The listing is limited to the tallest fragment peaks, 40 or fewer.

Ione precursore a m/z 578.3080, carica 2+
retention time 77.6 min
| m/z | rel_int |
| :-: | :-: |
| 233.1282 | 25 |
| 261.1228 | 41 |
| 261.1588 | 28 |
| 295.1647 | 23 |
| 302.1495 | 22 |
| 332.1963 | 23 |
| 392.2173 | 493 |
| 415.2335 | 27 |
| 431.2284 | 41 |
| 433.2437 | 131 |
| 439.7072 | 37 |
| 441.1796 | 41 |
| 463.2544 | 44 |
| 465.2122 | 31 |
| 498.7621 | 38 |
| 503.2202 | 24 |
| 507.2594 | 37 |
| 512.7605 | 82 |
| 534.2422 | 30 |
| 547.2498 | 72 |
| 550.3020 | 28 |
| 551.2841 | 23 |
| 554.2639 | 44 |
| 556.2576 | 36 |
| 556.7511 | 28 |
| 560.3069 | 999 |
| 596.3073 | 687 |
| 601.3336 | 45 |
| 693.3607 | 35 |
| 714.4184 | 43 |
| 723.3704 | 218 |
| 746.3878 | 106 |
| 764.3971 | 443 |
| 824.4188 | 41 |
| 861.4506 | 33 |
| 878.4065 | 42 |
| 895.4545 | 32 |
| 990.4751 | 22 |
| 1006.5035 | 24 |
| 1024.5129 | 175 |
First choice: IFATYPAPYL
Est. probability: 99%
Calculated monoisotopic mass: 1154.6012 Da
Precursor mass error: +0.2 ppm
Matched intensity: 83%
Backbone bonds with an ion: 8 of 9
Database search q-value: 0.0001
Identified fragments:
295.1647: y2
392.2173: y3
463.2544: y4
560.3069: y5
723.3704: y6
824.4188: y7
895.4545: y8
261.1588: b2
332.1963: b3
433.2437: b4
596.3073: b5
693.3607: b6
764.3971: b7
861.4506: b8
1024.5129: b9
415.2335: b4-H2O
746.3878: b7-H2O
1006.5035: b9-H2O
233.1282: YP-CO internal
261.1228: YP internal

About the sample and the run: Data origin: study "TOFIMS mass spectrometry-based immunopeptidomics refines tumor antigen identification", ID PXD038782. This one is from Homo sapiens. HLA class I and II immunoaffinity purification (W6/32, Tü39, L243); peptides analysed in technical replicates on nanoElute-timsTOF Pro in PASEF mode with CID, or on Ultimate 3000-Orbitrap Fusion Lumos with CID/HCD, 90 min gradient. The sample: extract: HLA ligand immunoaffinity purification; method: Orbitrap Fusion Lumos DDA. Protease: none. Precursors were fragmented using CID.